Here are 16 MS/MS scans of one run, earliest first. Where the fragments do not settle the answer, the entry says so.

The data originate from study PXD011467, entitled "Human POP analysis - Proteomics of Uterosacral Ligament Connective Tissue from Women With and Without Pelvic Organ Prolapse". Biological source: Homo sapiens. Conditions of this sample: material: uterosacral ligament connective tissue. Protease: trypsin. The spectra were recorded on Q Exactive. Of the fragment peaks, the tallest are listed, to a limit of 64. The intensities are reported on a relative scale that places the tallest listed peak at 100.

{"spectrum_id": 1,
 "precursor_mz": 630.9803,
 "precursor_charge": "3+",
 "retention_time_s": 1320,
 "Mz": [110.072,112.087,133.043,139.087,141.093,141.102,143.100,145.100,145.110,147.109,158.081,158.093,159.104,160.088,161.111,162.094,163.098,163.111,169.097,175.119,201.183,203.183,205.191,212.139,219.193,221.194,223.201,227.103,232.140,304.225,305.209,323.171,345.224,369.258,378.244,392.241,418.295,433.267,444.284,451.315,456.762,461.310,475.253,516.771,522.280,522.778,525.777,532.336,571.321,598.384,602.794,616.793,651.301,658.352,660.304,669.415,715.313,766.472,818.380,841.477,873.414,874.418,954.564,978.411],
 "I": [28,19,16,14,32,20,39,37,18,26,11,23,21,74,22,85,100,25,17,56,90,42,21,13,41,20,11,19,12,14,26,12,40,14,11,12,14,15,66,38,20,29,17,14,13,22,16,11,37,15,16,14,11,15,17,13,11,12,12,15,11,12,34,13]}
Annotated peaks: 175.12 y1 +R | 232.14 y2 +G | 345.22 y3 +L | 571.32 y5 +PE | 658.35 y6 +S | 818.38 y7 +C(cam) | 978.41 y8 +C(cam) | 715.31 y12²⁺ | 461.31 b1 +(itraq8)-R | 392.24 b4²⁺ +PPQ | 456.76 b5²⁺ +E | 616.79 b7²⁺ +C(cam)C(cam) | 660.30 b8²⁺ +S | 158.09 y1-NH3 | 651.30 b8-H2O²⁺ | 112.09 immonium R-NH3 | 133.04 immonium C(cam) | 305.21 cleaved tag
Possible peptides: {"(itraq8)-RPPQEC(cam)C(cam)SPELGR via the M+1 peak": "firm"}
Cleavages seen: 9 of 12
Organism: Homo sapiens

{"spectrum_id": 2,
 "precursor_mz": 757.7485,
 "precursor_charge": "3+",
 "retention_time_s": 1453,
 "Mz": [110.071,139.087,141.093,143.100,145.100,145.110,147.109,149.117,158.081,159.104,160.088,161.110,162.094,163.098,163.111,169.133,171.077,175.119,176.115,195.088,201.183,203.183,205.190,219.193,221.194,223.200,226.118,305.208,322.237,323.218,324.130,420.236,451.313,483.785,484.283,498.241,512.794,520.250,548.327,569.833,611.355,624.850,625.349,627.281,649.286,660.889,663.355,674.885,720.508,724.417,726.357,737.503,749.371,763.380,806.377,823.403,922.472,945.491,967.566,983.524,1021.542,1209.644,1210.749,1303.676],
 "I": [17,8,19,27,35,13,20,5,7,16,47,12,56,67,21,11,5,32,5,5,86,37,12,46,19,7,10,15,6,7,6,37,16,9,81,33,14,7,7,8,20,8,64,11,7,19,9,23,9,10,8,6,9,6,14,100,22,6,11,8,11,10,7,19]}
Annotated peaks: 175.12 y1 +R | 498.24 y4 +GHE | 627.28 y5 +E | 726.36 y6 +V | 823.40 y7 +P | 922.47 y8 +V | 1021.54 y9 +V | 1303.68 y12 +GPQ | 420.24 b1 +(itraq8)-D | 967.57 b3 +K(itraq8)D | 484.28 b3²⁺ | 512.79 b4²⁺ +G | 625.35 b6²⁺ +PQ | 674.89 b7²⁺ +V | 724.42 b8²⁺ +V | 806.38 y7-NH3 | 324.13 internal-EGH | 520.25 internal-PVEGH | 110.07 immonium H
Possible peptides: {"(itraq8)-DK(itraq8)DGPQVVPVEGHER via the M+1 peak": "firm"}
Cleavages seen: 10 of 14
Organism: Homo sapiens

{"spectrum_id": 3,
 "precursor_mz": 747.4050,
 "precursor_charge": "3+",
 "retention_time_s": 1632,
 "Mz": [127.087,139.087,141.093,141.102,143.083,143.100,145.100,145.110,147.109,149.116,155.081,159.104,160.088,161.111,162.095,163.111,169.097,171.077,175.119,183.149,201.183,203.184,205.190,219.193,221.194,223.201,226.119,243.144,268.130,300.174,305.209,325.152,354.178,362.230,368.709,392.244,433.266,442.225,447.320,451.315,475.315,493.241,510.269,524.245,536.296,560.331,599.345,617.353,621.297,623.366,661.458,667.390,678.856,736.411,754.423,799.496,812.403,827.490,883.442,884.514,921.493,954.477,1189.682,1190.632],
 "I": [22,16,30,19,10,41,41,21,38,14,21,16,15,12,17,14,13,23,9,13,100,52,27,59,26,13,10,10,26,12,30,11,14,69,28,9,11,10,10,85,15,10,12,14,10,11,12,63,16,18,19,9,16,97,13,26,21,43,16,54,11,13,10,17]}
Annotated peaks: 451.32 y1 +K(itraq8) | 623.37 y3 +GD | 736.41 y4 +P(ox) | 368.71 y4²⁺ | 921.49 y6 +GQ | 678.86 y11²⁺ | 362.23 b1 +(itraq8)-G | 560.33 b3 +PT | 617.35 b4 +G | 827.49 b6 +PI | 884.51 b7 +G | 536.30 y8-H2O²⁺ | 599.35 b4-H2O | 799.50 a6 | 226.12 internal-GPA | 268.13 internal-GPP(ox) | 354.18 internal-PAGQ | 493.24 internal-PP(ox)GPAG | 524.25 internal-P(ox)GPAGQ
Possible peptides: {"(itraq8)-GPTGPIGPP(ox)GPAGQP(ox)GDK(itraq8)": "fair"}

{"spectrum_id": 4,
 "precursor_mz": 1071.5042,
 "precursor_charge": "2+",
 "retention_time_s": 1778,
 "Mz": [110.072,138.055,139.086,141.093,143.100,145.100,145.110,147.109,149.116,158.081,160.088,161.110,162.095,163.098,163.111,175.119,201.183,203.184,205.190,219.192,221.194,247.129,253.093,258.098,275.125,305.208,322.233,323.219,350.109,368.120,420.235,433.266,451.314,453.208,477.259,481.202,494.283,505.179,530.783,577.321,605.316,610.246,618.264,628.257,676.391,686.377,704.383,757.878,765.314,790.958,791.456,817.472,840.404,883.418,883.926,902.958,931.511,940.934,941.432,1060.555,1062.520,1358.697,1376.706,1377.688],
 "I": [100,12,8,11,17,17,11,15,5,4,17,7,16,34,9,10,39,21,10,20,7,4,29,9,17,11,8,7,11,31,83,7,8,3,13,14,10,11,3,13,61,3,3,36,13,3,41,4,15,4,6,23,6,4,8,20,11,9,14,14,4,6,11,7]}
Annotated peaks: 628.26 y5 | 765.31 y6 +H | 420.24 b1 +(itraq8)-D | 477.26 b2 +G | 605.32 b3 +Q | 704.38 b4 +V | 817.47 b5 +I | 931.51 b6 +N | 1060.56 b7 +E | 1376.71 b10 +TSQ | 883.42 b13²⁺ +HHD | 940.93 b14²⁺ +D | 610.25 y5-H2O | 686.38 b4-H2O | 1358.70 b10-H2O | 577.32 a3 | 676.39 a4 | 247.13 internal-HH-CO | 253.09 internal-HD | 275.13 internal-HH | 368.12 internal-HDD | 481.20 internal-HDDL | 505.18 internal-HHDD | 110.07 immonium H | 883.93 b13²⁺ isotope | 941.43 b14²⁺ isotope
Possible peptides: {"(itraq8)-DGQVINETSQHHDDLE via the M+1 peak": "firm"}
Cleavages seen: 11 of 15
Organism: Homo sapiens

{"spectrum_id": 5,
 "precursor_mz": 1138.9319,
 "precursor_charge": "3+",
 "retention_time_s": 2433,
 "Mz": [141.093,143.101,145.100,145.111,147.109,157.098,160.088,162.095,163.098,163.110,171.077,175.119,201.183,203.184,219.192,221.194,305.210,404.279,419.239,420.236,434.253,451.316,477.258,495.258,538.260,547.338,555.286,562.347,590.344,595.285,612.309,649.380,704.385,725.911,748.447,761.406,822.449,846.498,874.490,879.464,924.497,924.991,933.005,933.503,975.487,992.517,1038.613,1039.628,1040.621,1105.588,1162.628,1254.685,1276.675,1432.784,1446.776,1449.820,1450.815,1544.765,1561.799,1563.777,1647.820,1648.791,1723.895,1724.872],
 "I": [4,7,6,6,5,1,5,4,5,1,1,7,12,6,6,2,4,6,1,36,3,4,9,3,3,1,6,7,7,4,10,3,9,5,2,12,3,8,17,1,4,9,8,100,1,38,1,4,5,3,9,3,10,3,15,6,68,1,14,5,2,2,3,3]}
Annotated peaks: -
Possible peptides: unknown

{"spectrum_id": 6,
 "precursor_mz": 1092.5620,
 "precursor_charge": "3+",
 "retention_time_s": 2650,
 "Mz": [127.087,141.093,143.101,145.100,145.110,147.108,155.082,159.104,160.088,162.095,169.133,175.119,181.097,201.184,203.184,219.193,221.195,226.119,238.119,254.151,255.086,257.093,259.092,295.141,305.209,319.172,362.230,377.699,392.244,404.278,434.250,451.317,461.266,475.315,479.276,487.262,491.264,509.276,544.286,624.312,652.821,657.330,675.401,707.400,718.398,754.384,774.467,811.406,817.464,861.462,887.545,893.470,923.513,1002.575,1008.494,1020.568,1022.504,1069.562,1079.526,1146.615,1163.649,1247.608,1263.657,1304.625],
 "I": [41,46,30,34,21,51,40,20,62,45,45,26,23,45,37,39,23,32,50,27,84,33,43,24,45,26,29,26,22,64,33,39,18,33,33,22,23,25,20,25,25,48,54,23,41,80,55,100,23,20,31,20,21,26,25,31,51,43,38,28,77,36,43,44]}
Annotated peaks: 175.12 y1 +R | 1163.65 y9 | 1079.53 y17²⁺ | 362.23 b1 +(itraq8)-G | 475.32 b2 +L | 1247.61 b8 | 893.47 y7-NH3 | 1146.62 y9-NH3 | 305.21 cleaved tag
Possible peptides: {"(itraq8)-GLNSWQQQ(deam)QQQQQQPRPPPRQQER": "speculative", "(itraq8)-GLNSWQQ(deam)QQQQQQQPRPPPRQQER": "speculative", "(itraq8)-GLNSWQ(deam)QQQQQQQQPRPPPRQQER": "speculative", "(itraq8)-GLNSWQQQQQQQQQPRPPPRQQER via the M+1 peak": "speculative"}

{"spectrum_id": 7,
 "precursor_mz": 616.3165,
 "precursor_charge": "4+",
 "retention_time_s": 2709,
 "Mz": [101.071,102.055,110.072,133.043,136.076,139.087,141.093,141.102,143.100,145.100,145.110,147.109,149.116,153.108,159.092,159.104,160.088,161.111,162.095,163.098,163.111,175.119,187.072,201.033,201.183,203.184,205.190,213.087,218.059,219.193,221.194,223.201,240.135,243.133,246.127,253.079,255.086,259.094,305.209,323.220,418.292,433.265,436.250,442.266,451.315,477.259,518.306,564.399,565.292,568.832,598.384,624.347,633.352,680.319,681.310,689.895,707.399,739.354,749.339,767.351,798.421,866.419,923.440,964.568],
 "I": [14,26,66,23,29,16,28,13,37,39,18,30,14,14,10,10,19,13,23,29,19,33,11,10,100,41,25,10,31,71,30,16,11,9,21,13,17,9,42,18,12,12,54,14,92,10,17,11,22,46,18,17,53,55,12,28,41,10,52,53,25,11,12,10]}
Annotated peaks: 175.12 y1 +R | 964.57 y5 | 518.31 y6²⁺ +A | 568.83 y7²⁺ +T | 633.35 y8²⁺ +E | 689.90 y9²⁺ +L | 798.42 y11²⁺ +GC(cam) | 436.25 b1 +(itraq8)-M | 565.29 b2 +E | 680.32 b3 +D | 767.35 b4 +S | 866.42 b5 +V | 923.44 b6 +G | 624.35 y8-H2O²⁺ | 749.34 b4-H2O | 739.35 a4 | 102.06 immonium E | 133.04 immonium C(cam) | 305.21 cleaved tag
Possible peptides: {"(itraq8)-MEDSVGC(cam)LETAEEVK(itraq8)R via the M+1 peak": "firm"}
Cleavages seen: 12 of 15
Organism: Homo sapiens

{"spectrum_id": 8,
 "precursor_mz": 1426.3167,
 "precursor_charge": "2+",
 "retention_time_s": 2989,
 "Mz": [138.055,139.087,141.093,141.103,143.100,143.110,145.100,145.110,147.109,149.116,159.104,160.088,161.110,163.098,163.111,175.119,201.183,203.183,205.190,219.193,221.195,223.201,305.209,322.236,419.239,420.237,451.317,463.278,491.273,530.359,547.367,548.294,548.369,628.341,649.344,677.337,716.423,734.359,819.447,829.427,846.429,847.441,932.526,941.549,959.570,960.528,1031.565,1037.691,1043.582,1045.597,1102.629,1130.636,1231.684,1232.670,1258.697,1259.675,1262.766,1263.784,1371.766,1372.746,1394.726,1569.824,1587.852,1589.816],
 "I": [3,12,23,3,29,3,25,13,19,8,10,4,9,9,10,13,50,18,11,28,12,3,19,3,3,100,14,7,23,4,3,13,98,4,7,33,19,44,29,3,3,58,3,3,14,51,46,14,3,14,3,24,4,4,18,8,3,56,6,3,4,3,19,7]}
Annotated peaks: 451.32 y1 +K(itraq8) | 548.37 y2 +P | 1037.69 y4 +GK(itraq8) | 1263.78 y6 +PE | 420.24 b1 +(itraq8)-D | 491.27 b2 +A | 548.29 b3 +G | 677.34 b4 +E | 734.36 b5 +G | 847.44 b6 +L | 960.53 b7 +L | 1031.57 b8 +A | 1130.64 b9 +V | 1258.70 b10 +Q | 1371.77 b11 +I | 1587.85 b13 +TD | 530.36 y2-H2O | 829.43 b6-H2O | 1569.82 b13-H2O | 463.28 a2 | 649.34 a4 | 819.45 a6 | 932.53 a7 | 1102.63 a9 | 716.42 internal-PEGK(itraq8) | 305.21 cleaved tag
Possible peptides: {"(itraq8)-DAGEGLLAVQITDPEGK(itraq8)PK(itraq8) via the M+1 peak": "firm"}
Cleavages seen: 15 of 18
Organism: Homo sapiens

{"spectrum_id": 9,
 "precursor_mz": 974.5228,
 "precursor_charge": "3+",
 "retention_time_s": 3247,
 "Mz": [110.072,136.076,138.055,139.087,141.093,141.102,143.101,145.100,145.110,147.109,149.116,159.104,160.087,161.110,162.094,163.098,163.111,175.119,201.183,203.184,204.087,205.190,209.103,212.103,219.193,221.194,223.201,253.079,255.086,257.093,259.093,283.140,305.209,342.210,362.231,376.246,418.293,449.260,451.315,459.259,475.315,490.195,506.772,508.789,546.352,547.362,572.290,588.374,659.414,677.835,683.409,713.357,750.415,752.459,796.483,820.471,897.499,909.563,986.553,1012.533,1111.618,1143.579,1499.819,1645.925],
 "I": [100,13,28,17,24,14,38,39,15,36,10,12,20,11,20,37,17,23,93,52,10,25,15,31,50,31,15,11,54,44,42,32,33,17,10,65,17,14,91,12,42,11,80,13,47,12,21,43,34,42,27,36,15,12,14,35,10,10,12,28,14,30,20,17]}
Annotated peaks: -
Possible peptides: no peptide assigned

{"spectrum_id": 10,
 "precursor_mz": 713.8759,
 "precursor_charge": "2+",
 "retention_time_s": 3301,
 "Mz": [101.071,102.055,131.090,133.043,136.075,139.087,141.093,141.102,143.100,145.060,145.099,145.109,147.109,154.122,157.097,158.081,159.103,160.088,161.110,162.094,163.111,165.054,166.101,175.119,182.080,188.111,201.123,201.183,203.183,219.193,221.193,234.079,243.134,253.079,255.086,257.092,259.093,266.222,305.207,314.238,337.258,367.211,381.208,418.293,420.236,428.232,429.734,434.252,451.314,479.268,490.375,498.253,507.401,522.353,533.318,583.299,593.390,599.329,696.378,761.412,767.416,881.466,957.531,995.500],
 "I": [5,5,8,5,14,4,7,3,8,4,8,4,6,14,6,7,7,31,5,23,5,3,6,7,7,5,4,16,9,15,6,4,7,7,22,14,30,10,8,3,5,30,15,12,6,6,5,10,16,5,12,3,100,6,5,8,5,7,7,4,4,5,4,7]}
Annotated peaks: 420.24 b1 +(itraq8)-D | 533.32 b2 +L | 696.38 b3 +Y | 767.42 b4 +A | 881.47 b5 +N | 995.50 b6 +N | 136.08 immonium Y | 305.21 cleaved tag
Possible peptides: {"(itraq8)-DLYANNVLSGG": "fair"}

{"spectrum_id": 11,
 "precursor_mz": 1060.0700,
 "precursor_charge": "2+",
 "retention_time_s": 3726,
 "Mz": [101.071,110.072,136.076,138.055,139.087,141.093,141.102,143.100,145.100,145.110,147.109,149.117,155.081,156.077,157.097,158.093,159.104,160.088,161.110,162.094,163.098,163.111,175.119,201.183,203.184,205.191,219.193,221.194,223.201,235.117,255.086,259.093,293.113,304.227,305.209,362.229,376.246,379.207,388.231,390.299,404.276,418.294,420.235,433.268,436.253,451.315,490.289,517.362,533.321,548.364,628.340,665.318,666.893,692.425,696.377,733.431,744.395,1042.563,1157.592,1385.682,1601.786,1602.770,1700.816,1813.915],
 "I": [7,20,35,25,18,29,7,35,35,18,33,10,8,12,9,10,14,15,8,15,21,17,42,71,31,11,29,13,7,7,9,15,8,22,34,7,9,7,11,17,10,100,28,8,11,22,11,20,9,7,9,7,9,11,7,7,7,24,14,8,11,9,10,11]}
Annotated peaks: 175.12 y1 +R | 388.23 y3 +NV | 744.40 y6 +QVE | 1042.56 y9 +ANL | 1157.59 y10 +D | 1385.68 y12 +LD | 1601.79 y14 +SE | 1700.82 y15 +V | 418.29 b1 +(itraq8)-L | 517.36 b2 +V | 733.43 b4 +SE | 158.09 y1-NH3 | 390.30 a1 | 101.07 immonium Q | 305.21 cleaved tag
Possible peptides: {"(itraq8)-LVSELDDANLQVENVR via the M+1 peak": "firm"}
Cleavages seen: 8 of 15
Organism: Homo sapiens

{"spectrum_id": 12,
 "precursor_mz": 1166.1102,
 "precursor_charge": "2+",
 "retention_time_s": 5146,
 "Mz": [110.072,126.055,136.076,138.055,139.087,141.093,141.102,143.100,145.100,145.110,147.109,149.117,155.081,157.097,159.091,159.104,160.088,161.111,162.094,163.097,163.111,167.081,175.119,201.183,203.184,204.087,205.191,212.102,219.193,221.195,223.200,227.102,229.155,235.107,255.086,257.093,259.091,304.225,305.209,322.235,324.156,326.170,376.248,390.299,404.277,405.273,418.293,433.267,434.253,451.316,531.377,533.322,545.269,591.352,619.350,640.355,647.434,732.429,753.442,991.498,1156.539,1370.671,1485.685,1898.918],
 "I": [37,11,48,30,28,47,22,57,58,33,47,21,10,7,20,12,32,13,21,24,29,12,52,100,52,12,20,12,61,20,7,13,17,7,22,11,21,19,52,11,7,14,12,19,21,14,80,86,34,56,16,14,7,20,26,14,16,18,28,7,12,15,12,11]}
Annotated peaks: 175.12 y1 +R | 1156.54 y10 | 1370.67 y12 +TL | 1485.69 y13 +D | 433.27 b1 +(itraq8)-Q | 619.35 b2 +W | 732.43 b3 +L | 405.27 a1 | 591.35 a2 | 136.08 immonium Y | 159.09 immonium W
Possible peptides: {"(itraq8)-QWLIDTLYAFNSGNVER via the M+1 peak": "fair"}

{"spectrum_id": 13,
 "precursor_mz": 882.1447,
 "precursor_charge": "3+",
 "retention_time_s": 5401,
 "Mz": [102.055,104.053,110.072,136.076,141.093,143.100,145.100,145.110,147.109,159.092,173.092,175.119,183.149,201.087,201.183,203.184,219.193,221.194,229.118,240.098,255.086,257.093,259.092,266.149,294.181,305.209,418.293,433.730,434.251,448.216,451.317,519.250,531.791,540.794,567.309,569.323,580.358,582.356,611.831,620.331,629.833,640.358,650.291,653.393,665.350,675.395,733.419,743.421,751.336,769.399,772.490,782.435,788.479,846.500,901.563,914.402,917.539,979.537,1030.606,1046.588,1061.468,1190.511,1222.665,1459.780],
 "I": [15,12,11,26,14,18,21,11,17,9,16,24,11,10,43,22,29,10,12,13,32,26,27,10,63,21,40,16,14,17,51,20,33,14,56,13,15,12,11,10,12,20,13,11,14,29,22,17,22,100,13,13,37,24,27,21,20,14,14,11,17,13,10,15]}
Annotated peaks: 451.32 y1 +K(itraq8) | 582.36 y2 +M | 653.39 y3 +A | 782.44 y4 +E | 434.25 b1 +(itraq8)-E | 620.33 b2 +W | 733.42 b3 +L | 846.50 b4 +L | 917.54 b5 +A | 1046.59 b6 +E | 102.06 immonium E | 104.05 immonium M | 159.09 immonium W | 305.21 cleaved tag
Possible peptides: {"(itraq8)-EWLLAEETAATASAIEAMK(itraq8) via the M+1 peak": "firm"}
Cleavages seen: 10 of 18
Organism: Homo sapiens

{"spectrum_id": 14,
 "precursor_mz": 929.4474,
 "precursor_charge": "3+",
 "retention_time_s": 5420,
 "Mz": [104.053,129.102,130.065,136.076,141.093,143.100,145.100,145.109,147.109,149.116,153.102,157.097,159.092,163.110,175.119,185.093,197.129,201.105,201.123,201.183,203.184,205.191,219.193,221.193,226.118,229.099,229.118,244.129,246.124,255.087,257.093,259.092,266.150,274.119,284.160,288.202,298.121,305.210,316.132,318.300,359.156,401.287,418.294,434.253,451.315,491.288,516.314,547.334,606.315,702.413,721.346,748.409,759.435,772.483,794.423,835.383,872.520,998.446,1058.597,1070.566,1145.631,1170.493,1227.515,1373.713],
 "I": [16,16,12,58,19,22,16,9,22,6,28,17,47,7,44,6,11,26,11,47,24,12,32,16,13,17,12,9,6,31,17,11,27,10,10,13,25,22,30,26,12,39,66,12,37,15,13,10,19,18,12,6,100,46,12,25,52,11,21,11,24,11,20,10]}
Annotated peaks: 175.12 y1 +R | 288.20 y2 +L | 401.29 y3 +I | 516.31 y4 +D | 702.41 y6 +SV | 759.44 y7 +G | 872.52 y8 +I | 1058.60 y9 +W | 1145.63 y10 +S | 1373.71 y12 +PM | 491.29 b1 +(itraq8)-W | 606.32 b2 +D | 721.35 b3 +N(deam) | 835.38 b4 +N | 998.45 b5 +Y | 1170.49 b7 +GD | 1227.52 b8 +G | 129.10 internal-GV-CO | 157.10 internal-GV | 185.09 internal-SP | 201.11 internal-PM-CO | 201.12 internal-DI-CO | 226.12 internal-GVS-H2O | 229.10 internal-PM | 229.12 internal-DI | 244.13 internal-GVS | 246.12 internal-SW-CO | 266.15 internal-VSP-H2O | 274.12 internal-SW | 284.16 internal-VSP | 298.12 internal-SPM-H2O | 316.13 internal-SPM | 359.16 internal-DGVS | 104.05 immonium M | 136.08 immonium Y | 159.09 immonium W | 305.21 cleaved tag
Possible peptides: {"(itraq8)-WDN(deam)NYGDGVSPMSWIGSVDILR": "good", "(itraq8)-WDNN(deam)YGDGVSPMSWIGSVDILR": "speculative"}
Same sequence; the site is what is uncertain.
Cleavages seen: 17 of 21
Organism: Homo sapiens

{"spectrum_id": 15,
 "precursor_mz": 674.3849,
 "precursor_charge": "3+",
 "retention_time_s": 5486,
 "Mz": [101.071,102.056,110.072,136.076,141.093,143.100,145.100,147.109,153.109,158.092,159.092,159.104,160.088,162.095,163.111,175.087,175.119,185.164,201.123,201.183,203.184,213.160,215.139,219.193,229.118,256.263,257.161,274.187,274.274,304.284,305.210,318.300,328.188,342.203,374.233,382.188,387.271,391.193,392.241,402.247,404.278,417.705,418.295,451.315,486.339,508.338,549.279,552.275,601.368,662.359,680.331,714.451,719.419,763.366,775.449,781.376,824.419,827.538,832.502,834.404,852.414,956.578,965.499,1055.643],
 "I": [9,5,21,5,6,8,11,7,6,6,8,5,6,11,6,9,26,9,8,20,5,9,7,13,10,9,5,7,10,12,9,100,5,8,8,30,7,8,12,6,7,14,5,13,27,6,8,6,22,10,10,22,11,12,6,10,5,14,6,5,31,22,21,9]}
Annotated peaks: 175.12 y1 +R | 274.19 y2 +V | 387.27 y3 +I | 486.34 y4 +V | 601.37 y5 +D | 714.45 y6 +L | 827.54 y7 +I | 956.58 y8 +E | 1055.64 y9 +V | 392.24 b1 +(itraq8)-S | 552.28 b2 +C(cam) | 680.33 b3 +Q | 781.38 b4 +T | 852.41 b5 +A | 965.50 b6 +L | 158.09 y1-NH3 | 257.16 y2-NH3 | 763.37 b4-H2O | 834.40 b5-H2O | 824.42 a5 | 328.19 internal-LDV | 342.20 internal-LVE | 101.07 immonium Q | 102.06 immonium E | 305.21 cleaved tag
Possible peptides: {"(itraq8)-SC(cam)QTALVEILDVIVR via the M+1 peak": "firm"}
Cleavages seen: 14 of 14
Organism: Homo sapiens

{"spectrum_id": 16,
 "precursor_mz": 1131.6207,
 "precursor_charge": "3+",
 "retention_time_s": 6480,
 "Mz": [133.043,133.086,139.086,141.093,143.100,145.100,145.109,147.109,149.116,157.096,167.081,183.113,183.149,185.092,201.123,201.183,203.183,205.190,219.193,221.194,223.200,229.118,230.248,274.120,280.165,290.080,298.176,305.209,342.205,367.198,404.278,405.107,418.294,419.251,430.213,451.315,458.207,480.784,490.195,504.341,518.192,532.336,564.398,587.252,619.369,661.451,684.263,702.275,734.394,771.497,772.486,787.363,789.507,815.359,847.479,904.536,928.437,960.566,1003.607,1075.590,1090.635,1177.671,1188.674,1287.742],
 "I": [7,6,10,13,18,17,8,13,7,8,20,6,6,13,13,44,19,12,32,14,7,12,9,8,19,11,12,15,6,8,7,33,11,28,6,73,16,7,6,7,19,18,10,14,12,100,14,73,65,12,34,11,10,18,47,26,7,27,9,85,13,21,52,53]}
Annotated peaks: 451.32 y1 +K(itraq8) | 564.40 y2 +L | 661.45 y3 +P | 789.51 y4 +Q | 904.54 y5 +D | 1003.61 y6 +V | 1090.64 y7 +S | 1177.67 y8 +S | 419.25 b1 +(itraq8)-N | 532.34 b2 +L | 619.37 b3 +S | 734.39 b4 +D | 847.48 b5 +L | 960.57 b6 +I | 1075.59 b7 +D | 1188.67 b8 +L | 1287.74 b9 +V | 771.50 y4-H2O | 772.49 y4-NH3 | 504.34 a2 | 157.10 internal-PS-CO | 167.08 internal-PS-H2O | 183.11 internal-LS-H2O | 185.09 internal-PS | 201.12 internal-LS | 229.12 internal-DL | 274.12 internal-LC(cam) | 280.17 internal-PSL-H2O | 290.08 internal-C(cam)E | 298.18 internal-PSL | 405.11 internal-C(cam)ED | 458.21 internal-PSLC(cam) | 490.20 internal-SLC(cam)E | 518.19 internal-LC(cam)ED | 702.28 internal-PSLC(cam)ED | 133.04 immonium C(cam) | 305.21 cleaved tag
Possible peptides: {"(itraq8)-NLSDLIDLVPSLC(cam)EDLLSSVDQPLK(itraq8) via the M+1 peak": "firm"}
Cleavages seen: 17 of 24
Organism: Homo sapiens